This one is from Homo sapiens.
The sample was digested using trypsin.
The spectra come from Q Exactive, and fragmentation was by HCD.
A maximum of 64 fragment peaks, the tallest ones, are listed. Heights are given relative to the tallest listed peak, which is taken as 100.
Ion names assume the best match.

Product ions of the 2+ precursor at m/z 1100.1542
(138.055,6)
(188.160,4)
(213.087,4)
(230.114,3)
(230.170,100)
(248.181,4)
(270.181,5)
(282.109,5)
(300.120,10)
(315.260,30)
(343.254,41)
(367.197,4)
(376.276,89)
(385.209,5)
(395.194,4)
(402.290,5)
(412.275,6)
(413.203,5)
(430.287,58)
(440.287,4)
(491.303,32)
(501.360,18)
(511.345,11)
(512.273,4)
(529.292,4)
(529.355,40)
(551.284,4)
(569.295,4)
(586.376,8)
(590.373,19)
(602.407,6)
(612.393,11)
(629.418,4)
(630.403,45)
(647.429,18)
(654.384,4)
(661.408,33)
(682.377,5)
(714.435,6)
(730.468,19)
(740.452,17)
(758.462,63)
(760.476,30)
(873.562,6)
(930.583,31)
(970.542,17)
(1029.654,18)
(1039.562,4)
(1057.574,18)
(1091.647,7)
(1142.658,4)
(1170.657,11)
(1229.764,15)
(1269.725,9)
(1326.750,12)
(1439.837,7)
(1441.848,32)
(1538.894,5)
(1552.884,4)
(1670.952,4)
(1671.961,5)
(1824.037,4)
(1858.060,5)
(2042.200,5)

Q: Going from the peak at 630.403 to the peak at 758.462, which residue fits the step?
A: With a residue mass of 128.059, glutamine (Q) matches the gap of 128.059.

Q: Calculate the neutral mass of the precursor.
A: 2198.294 Da, i.e. (m/z − 1.00728) × 2.

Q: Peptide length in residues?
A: 17 residues.

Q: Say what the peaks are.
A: 376.28 y1, 491.30 y2, 590.37 y3, 661.41 y4, 760.48 y5, 873.56 y6, 930.58 y7, 1029.65 y8, 1229.76 y10, 1441.85 y12, 1670.95 y14, 343.25 b1, 430.29 b2, 529.36 b3, 630.40 b4, 758.46 b5, 970.54 b7, 1057.57 b8, 1170.66 b9, 1269.73 b10, 1326.75 b11, 1439.84 b12, 1538.89 b13, 1824.04 b16, 1552.88 y13-NH3, 412.28 b2-H2O, 511.35 b3-H2O, 612.39 b4-H2O, 740.45 b5-H2O, 1039.56 b8-H2O, 315.26 a1, 402.29 a2, 501.36 a3, 602.41 a4, 730.47 a5, 1142.66 a9, 1091.65 precursor-NH3++, 213.09 internal PD, 230.11 internal TQ, 270.18 internal IVG, 282.11 internal PDS-H2O, 300.12 internal PDS, 385.21 internal VAVD, 413.20 internal PDSI, 512.27 internal PDSIV, 569.30 internal PDSIVG, 230.17 cleaved tag, 1671.96 y14 isotope

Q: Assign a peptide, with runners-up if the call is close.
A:
#1 [TMT6plex]-ISVTQPDSIVGIVAVDK[TMT6plex], probability 0.99

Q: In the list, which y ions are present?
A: y1, y2, y3, y4, y5, y6, y7, y8, y10, y12 and y14.

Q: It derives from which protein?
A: CD109 antigen (CD109, Q6YHK3), residues 578 to 594.